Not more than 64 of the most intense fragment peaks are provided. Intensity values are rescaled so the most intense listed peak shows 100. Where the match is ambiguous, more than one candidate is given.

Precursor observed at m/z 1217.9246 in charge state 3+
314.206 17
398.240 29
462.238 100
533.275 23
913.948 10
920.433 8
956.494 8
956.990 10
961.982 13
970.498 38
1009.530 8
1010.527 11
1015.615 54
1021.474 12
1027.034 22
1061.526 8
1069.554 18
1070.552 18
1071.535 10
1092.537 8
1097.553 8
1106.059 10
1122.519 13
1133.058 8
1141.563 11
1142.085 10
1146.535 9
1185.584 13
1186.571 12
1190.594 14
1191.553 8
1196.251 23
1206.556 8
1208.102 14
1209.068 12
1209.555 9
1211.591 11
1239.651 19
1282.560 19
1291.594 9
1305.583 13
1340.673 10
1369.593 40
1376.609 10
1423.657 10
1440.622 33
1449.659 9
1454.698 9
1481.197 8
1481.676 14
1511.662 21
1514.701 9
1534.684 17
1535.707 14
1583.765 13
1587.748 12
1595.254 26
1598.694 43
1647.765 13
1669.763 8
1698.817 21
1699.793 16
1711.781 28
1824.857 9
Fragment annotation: 462.24 y4, 533.28 y5, 920.43 y8, 1021.47 y9, 1122.52 y10, 1282.56 y11, 1369.59 y12, 1440.62 y13, 1511.66 y14, 1598.69 y15, 1711.78 y16, 1824.86 y17, 1206.56 y22^2+, 1291.59 y24^2+, 1481.20 y27^2+, 1587.75 y29^2+, 314.21 b3, 1069.55 b9, 1239.65 b11, 1340.67 b12, 1583.77 b14, 1698.82 b15, 913.95 b16^2+, 970.50 b17^2+, 1027.03 b18^2+, 1070.55 b19^2+, 1106.06 b20^2+, 1595.25 b29^2+, 398.24 y4-CH4SO, 1305.58 y12-CH4SO, 1534.68 y15-CH4SO, 961.98 b17-NH3^2+, 1097.55 b20-NH3^2+, 1133.06 b21-NH3^2+, 1196.25 prec-CH4SO^3+, 1211.59 prec-H2O^3+
Hits:
1. TIVYNVNHQGLTNEDKIISAASC(cam)TTNC(cam)LAPM(ox)AK isolated at M+1 (0.90)
Theoretical neutral mass: 3649.7539 Da; Order taken from the database: T1-V3, N5-V6, N7-Q9, G10-L11, N13-E14, N26-L28, P30-K33

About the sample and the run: Digest: trypsin.